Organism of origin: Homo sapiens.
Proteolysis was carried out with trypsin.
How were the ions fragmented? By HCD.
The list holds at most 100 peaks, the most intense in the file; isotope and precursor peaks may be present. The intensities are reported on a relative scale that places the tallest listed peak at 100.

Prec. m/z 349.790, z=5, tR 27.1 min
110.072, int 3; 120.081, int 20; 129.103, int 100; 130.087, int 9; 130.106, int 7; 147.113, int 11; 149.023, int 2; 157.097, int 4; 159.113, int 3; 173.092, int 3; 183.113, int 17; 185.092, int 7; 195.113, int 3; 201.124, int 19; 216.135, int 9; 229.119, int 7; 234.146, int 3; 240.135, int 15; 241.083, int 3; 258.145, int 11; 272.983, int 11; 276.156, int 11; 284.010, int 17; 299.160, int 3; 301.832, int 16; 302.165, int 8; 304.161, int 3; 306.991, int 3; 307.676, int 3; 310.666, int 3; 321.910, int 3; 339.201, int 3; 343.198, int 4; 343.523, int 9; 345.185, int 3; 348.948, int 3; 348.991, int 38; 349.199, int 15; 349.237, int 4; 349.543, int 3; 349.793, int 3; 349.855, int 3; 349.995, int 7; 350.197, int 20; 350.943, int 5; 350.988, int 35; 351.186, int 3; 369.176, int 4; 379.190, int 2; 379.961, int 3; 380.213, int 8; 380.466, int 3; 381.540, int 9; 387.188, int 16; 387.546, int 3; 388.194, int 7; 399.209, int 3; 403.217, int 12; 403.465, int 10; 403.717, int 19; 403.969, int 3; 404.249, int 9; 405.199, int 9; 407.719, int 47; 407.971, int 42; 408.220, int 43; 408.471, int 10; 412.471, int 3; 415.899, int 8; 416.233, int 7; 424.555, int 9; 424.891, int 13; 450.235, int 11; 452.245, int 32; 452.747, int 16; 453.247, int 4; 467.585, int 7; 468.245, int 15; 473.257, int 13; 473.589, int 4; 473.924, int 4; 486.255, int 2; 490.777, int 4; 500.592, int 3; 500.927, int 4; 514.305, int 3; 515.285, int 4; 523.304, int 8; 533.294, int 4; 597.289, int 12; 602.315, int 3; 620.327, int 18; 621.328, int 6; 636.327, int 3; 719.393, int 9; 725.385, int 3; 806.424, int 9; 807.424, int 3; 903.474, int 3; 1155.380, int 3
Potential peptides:
1. VEVKEEKPSVSKEEK - fairly confident
From protein: Band 4.1-like protein 2 (EPB41L2, O43491); Precursor neutral mass: 1743.914 Da; Order not shown by the fragments: V1-E2, K4-E5, E6-K7
Ions assigned:
y1-H2O: 129.10
y1-NH3: 130.09
y1-H2O M+1: 130.11
y1: 147.11
a2: 201.12
b2: 229.12
y2-H2O: 258.15
y2: 276.16
y8³⁺: 301.83
y8³⁺ M+1: 302.17
y5²⁺: 310.67
p⁵⁺: 349.79
y3-H2O: 387.19
y10³⁺: 387.55
y3-H2O M+1: 388.19
y7²⁺: 403.72
y3: 405.20
y8²⁺: 452.25
y8²⁺ M+1: 452.75
y8²⁺ M+2: 453.25
y12³⁺: 473.26
y12³⁺ M+1: 473.59
y12³⁺ M+2: 473.92
int EVKE: 486.26
y4-H2O: 515.29
y4: 533.29
y5-H2O: 602.32
y5: 620.33
y5 M+1: 621.33
y11-H2O²⁺: 636.33
y6: 719.39
y7: 806.42
y7 M+1: 807.42
y8: 903.47